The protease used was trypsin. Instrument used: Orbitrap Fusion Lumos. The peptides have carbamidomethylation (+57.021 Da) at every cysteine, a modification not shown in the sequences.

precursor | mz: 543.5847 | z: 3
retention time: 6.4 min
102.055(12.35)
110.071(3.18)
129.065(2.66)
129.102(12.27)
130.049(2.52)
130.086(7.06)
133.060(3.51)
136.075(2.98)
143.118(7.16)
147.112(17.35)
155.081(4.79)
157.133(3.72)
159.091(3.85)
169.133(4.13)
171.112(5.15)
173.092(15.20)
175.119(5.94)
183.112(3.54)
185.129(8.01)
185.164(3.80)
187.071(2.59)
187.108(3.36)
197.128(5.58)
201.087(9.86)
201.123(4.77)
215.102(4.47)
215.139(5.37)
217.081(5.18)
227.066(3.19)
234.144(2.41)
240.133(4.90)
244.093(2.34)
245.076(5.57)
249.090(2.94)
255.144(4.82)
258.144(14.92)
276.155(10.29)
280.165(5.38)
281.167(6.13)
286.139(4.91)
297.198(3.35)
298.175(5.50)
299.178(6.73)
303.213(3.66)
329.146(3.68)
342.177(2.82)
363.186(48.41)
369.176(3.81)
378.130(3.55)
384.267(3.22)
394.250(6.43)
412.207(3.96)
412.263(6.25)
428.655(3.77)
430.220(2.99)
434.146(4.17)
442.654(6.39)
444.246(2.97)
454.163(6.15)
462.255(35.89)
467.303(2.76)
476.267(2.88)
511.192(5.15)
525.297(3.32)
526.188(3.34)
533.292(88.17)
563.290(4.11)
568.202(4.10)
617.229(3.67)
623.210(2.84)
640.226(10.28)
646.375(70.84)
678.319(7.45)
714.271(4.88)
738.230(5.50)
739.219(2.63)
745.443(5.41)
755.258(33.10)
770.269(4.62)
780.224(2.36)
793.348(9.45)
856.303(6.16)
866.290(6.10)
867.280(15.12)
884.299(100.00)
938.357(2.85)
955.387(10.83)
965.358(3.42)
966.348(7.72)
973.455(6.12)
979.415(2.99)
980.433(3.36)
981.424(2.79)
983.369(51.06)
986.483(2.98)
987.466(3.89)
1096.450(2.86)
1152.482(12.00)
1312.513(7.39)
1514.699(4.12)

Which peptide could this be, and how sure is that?
1) NSDHGEDEVIAVSEK | 99%

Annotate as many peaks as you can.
[(102.055, "imm(E)"), (110.071, "imm(H)"), (129.102, "y1-H2O"), (130.086, "y1-NH3"), (143.118, "internal AV-CO"), (147.112, "y1"), (157.133, "internal IA-CO"), (171.112, "internal AV"), (173.092, "y3-H2O++"), (185.129, "internal IA"), (187.071, "internal GE"), (187.108, "internal VS"), (217.081, "internal SE"), (227.066, "internal ED-H2O"), (245.076, "internal ED"), (258.144, "y2-H2O"), (276.155, "y2"), (363.186, "y3"), (378.130, "b7++"), (442.654, "b8++"), (444.246, "y4-H2O"), (454.163, "b4"), (462.255, "y4"), (511.192, "b5"), (533.292, "y5"), (623.210, "b6-NH3"), (640.226, "b6"), (646.375, "y6"), (738.230, "b7-NH3"), (745.443, "y7"), (755.258, "b7"), (856.303, "a8"), (866.290, "b8-H2O"), (867.280, "b8-NH3"), (884.299, "b8"), (965.358, "b9-H2O"), (966.348, "b9-NH3"), (983.369, "b9"), (1096.450, "b10"), (1514.699, "y14")]

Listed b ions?
b4, b5, b6, b7, b8, b9 and b10.

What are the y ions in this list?
y1, y2, y3, y4, y5, y6, y7 and y14.